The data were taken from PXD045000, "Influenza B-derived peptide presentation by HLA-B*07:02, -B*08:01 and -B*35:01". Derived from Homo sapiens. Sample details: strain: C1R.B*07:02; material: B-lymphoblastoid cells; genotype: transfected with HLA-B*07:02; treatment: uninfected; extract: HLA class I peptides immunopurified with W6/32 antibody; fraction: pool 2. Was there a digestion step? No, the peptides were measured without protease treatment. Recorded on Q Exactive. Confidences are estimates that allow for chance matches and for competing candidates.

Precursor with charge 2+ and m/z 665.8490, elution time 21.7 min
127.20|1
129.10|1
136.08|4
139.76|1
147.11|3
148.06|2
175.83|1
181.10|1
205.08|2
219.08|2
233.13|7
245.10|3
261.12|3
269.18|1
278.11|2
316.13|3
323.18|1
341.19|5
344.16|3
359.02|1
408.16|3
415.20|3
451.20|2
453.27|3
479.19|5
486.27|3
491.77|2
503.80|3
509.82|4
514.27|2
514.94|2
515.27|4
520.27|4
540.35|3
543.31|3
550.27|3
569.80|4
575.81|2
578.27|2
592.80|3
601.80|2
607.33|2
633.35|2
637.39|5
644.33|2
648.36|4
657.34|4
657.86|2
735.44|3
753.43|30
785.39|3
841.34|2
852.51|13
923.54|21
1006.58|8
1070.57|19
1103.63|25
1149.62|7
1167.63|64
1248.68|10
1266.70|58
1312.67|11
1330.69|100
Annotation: 129.10 is y_1-H2O, 136.08 is Imm-Y, 147.11 is y_1, 233.13 is a_2, 261.12 is b_2, 316.13 is PM[Oxidation]A internal, 323.18 is y_3-H2O, 341.19 is y_3, 344.16 is b_3-CH4SO, 408.16 is b_3, 415.20 is b_4-CH4SO, 479.19 is b_4, 514.27 is b_5-CH4SO, 550.27 is a_5, 575.81 is y_11-NH3 2+, 578.27 is b_5, 592.80 is b_11 2+, 657.34 is parent-NH3 2+, 753.43 is y_7, 852.51 is y_8, 923.54 is y_9, 1006.58 is y_10-CH4SO, 1070.57 is y_10, 1103.63 is y_11-CH4SO, 1167.63 is y_11, 1330.69 is parent
Call: YPM[Oxidation]AVGLNKGHK
Reliability: 0.99
PTMs: oxidation on M3; Calculated monoisotopic mass: 1329.6863 Da; Precursor error: -2.2 ppm; Source protein: Large ribosomal subunit protein eL36 (RPL36, Q9Y3U8); Order taken from the database: G6-K9, G10-H11